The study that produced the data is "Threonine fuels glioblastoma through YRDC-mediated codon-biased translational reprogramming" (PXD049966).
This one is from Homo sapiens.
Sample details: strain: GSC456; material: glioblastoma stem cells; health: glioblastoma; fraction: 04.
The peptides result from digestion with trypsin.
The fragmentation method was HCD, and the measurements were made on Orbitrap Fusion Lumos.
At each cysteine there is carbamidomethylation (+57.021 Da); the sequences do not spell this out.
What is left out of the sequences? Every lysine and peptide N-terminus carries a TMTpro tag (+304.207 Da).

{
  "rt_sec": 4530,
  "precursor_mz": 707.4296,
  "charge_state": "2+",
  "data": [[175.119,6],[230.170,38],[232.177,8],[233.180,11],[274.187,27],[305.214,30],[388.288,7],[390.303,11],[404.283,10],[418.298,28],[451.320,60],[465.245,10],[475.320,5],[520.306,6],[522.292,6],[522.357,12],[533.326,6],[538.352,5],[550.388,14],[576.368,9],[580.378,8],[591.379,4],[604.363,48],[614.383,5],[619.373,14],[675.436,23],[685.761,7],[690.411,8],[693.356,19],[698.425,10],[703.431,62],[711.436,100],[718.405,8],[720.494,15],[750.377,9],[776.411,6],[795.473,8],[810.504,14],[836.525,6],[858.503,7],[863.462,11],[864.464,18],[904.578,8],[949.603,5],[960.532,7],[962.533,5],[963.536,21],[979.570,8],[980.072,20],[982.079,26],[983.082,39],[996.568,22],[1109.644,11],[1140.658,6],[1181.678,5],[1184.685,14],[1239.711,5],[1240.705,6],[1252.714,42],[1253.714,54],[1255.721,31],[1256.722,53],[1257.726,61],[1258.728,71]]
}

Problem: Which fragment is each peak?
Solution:
whole tag: 305.21
a_1: 390.30
b_1: 418.30
y_1: 451.32
b_2: 475.32
a_3: 576.37
b_3: 604.36
y_2: 614.38
a_4: 675.44
prec-H2O++: 698.43
b_4: 703.43
y_3: 711.44
y_4: 810.50
y_6: 996.57

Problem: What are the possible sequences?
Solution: LGEVPYK
Certainty: probable

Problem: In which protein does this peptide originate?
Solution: DNA repair protein complementing XP-C cells (XPC, Q01831), residues 699 to 705.

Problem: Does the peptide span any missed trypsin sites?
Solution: No site was missed.